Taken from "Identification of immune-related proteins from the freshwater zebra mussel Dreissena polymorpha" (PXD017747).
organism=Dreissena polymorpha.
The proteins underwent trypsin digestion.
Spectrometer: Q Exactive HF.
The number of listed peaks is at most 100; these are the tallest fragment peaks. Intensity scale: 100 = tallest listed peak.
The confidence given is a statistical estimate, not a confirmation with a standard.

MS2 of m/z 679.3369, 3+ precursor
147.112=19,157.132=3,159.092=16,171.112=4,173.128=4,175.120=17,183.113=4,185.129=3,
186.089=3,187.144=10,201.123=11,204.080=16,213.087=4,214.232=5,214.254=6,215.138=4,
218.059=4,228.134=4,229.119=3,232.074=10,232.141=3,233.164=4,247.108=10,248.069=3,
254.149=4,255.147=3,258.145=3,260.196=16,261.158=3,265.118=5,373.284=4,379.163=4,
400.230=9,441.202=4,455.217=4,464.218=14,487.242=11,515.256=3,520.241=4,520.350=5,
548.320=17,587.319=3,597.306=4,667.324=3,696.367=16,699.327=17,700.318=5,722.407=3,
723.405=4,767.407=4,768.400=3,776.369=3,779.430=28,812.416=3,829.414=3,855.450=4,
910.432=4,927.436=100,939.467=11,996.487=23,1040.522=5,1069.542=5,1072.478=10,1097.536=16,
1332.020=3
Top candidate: C[Carbamidomethyl]AVRPDLDLGC[Carbamidomethyl]GSDFIIK, probability 0.99
Elemental formula: C87H142N24O28S2 | Calculated mass: 2034.9867 Da | Intensity explained: 63% | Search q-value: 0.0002 | Observed mass: 2034.989 Da | Residues the ladder does not order: C1-A2, V3-R4, P5-D6, S13-D14
Assigned peaks: [(147.11, "y1"), (171.11, "int AV"), (187.14, "y3^2"), (201.12, "int DL-28"), (204.08, "a2"), (213.09, "int PD"), (218.06, "int GC[Carbamidomethyl]"), (229.12, "int DL"), (232.07, "b2"), (233.16, "int FI-28"), (260.20, "y2"), (261.16, "int FI"), (373.28, "y3"), (441.20, "int PDLD"), (455.22, "b8-18^2"), (464.22, "b8^2"), (487.24, "b4"), (520.35, "y4"), (699.33, "b6"), (722.41, "y6"), (779.43, "y7"), (812.42, "b7"), (927.44, "b8"), (939.47, "y8"), (996.49, "y9"), (1040.52, "b9"), (1069.54, "a10"), (1097.54, "b10")]